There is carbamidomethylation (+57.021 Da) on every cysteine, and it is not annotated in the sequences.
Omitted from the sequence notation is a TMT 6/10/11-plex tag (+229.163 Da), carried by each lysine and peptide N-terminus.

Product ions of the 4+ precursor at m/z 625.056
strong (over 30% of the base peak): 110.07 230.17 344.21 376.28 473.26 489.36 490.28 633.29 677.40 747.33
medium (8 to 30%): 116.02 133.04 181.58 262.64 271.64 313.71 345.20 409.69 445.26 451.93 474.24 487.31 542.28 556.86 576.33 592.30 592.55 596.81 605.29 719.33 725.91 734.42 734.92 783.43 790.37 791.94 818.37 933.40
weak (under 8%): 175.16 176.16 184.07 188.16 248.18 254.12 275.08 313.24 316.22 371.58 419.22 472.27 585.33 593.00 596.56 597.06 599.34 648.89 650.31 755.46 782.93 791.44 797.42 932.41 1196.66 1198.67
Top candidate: NECNANNGS(ph)DKEHLK
Posterior probability: 99%
Modified residues: phosphorylation on S9; Elemental formula: C91[13C]12H169N27[15N]3O37PS; Share of listed intensity explained: 66%; From protein: AP2/ERF domain-containing protein PFD0985w (PFD0985w, Q8I1N6); Location: 720-734; Observed mass: 2496.195 Da; Order not shown by the fragments: N7-D10
Peaks accounted for: 110.07 is immonium H, 133.04 is immonium C(cam), 230.17 is intact tag, 275.08 is internal-CN, 313.71 is y3^2+, 316.22 is a1, 344.21 is b1, 371.58 is y5^3+, 376.28 is y1, 445.26 is a2, 473.26 is b2, 487.31 is internal-KE, 489.36 is y2, 556.86 is y5^2+, 605.29 is a3, 633.29 is b3, 648.89 is y7-H3PO4^2+, 677.40 is y8-H3PO4^2+, 719.33 is a4, 734.42 is y9-H3PO4^2+, 747.33 is b4, 755.46 is y4, 790.37 is a5, 791.44 is y10-H3PO4^2+, 818.37 is b5, 932.41 is b6

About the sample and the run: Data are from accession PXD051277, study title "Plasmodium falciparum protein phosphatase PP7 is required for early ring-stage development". The sample is from Plasmodium falciparum 3D7. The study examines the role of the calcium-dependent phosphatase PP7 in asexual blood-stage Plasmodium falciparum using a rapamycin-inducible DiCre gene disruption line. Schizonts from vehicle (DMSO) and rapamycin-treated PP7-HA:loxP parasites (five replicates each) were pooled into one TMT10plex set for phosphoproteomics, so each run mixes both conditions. Sample details: strain: 3D7 DiCre PP7-HA:loxP; material: schizonts (saponin-lysed parasite pellet); medium: RPMI 1640 with Albumax II in human erythrocytes; extract: SMOAC phosphopeptide enrichment, basic reversed-phase fractionation; tmt channels: vehicle (DMSO) vs rapamycin-induced PP7 disruption, 5 each; fraction: fraction 4. Protease: trypsin. For these measurements the instrument was Orbitrap Eclipse and fragmentation was done by HCD.